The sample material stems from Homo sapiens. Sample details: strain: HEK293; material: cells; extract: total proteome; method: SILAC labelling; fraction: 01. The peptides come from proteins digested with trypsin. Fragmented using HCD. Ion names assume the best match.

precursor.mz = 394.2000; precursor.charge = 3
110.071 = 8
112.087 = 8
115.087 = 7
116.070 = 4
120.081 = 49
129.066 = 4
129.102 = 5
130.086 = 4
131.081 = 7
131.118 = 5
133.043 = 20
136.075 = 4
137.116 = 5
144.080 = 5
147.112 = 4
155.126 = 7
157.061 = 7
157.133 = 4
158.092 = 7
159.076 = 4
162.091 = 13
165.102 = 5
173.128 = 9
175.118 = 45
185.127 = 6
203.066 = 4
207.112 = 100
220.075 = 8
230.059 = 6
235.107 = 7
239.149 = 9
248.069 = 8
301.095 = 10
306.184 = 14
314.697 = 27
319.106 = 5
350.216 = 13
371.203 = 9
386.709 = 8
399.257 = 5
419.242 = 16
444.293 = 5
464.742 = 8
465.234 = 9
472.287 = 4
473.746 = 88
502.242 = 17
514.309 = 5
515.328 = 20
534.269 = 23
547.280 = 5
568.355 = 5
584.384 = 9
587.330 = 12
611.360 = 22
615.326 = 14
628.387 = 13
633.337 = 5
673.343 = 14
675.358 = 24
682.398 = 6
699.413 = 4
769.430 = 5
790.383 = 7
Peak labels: 112.087 R-NH3 immonium, 120.081 F immonium, 131.081 internal SA-CO, 133.043 C(cam) immonium, 158.092 y1-NH3, 159.076 internal SA, 175.118 y1, 207.112 a2, 220.075 internal C(cam)S-CO, 230.059 internal C(cam)S-H2O, 235.107 b2, 248.069 internal C(cam)S, 301.095 internal C(cam)SA-H2O, 306.184 y5-NH3++, 314.697 y5++, 319.106 internal C(cam)SA, 350.216 y6++, 464.742 y8-H2O++, 465.234 y8-NH3++, 473.746 y8++, 514.309 y4-NH3, 547.280 y9++, 611.360 y5-NH3, 628.387 y5, 682.398 y6-NH3, 769.430 y7-NH3
Hits:
#1 SFC(cam)SAPSLRR (0.99)
Theoretical neutral mass: 1179.5819 Da; Mass error: -3.1 ppm; Intensity explained: 61%; Cleavages seen: 5 of 9; Protein's organism: Homo sapiens; Measured neutral mass: 1179.578 Da; Order taken from the database: C3-S4, P6-R9